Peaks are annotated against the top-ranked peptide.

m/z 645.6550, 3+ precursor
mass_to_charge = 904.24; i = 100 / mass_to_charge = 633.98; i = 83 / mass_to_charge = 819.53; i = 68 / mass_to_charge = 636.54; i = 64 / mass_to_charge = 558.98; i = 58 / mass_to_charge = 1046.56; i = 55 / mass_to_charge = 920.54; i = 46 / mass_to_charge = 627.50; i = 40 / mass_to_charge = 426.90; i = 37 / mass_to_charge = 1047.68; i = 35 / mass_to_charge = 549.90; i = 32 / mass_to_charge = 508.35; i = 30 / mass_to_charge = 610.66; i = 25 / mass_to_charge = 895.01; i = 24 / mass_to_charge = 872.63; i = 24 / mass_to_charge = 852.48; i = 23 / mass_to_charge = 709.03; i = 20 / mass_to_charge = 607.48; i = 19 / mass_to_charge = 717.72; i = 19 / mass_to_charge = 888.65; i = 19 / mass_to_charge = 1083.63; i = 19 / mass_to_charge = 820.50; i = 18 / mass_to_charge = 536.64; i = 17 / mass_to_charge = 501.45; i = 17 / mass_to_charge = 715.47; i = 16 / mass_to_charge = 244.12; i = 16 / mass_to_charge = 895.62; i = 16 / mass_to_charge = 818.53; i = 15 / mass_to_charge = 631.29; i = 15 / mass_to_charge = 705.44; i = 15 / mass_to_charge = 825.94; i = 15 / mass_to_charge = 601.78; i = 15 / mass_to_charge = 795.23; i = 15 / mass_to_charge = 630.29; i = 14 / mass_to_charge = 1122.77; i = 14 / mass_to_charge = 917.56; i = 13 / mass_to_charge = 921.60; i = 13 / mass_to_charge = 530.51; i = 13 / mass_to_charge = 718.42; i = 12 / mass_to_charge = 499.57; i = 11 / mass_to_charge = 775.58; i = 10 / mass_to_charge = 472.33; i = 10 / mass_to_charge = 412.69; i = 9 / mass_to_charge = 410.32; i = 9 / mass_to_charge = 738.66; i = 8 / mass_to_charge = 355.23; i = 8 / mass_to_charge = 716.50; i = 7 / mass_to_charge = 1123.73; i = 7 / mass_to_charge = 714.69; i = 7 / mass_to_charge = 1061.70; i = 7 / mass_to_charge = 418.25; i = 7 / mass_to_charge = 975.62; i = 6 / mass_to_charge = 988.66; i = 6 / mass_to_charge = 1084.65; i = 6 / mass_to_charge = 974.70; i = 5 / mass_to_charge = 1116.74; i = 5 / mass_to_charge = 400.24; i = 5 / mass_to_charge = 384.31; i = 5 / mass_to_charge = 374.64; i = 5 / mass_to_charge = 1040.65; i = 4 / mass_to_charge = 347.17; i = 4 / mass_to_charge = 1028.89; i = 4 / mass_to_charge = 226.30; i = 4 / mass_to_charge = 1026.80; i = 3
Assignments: 347.17 [y3] | 410.32 [y7²⁺] | 426.90 [b8²⁺] | 499.57 [b9-H2O²⁺] | 501.45 [b5] | 508.35 [b9²⁺] | 530.51 [b14³⁺] | 549.90 [b10-H2O²⁺] | 558.98 [b10²⁺] | 607.48 [y5] | 705.44 [y6-NH3] | 709.03 [y12-H2O²⁺] | 715.47 [b7] | 716.50 [b7 iso1] | 738.66 [b13²⁺] | 775.58 [y13²⁺] | 795.23 [b14²⁺] | 819.53 [y7] | 820.50 [y7 iso1] | 825.94 [y14²⁺] | 852.48 [b8] | 895.01 [b16²⁺ or y16-H2O²⁺] | 904.24 [y16²⁺] | 920.54 [y8] | 921.60 [y8 iso1] | 1083.63 [y9] | 1084.65 [y9 iso1] | 1116.74 [b10]
Top candidate: KGVTDVDHYTPDFIAEK
Confidence: almost certain, 99%
Chemical formula: C87H131N21O29; Share of listed intensity explained: 52%; Bonds covered: 11 of 16; Protein match: DNA polymerase I (polA, A0A0H3K8Y7); Protein's organism: Staphylococcus aureus; Order not shown by the fragments: G2-V3, V6-D7, P11-D12, A15-K17

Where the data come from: This sample is of Staphylococcus aureus subsp. aureus str. Newman origin. Sample conditions: strain: Newman; material: cells; medium: chemically defined medium without methionine; treatment: methionine addition after methionine deprivation; dose: 10 mM methionine. The enzyme used for digestion was trypsin. Fragment masses are of low resolution, good to about 0.5 m/z.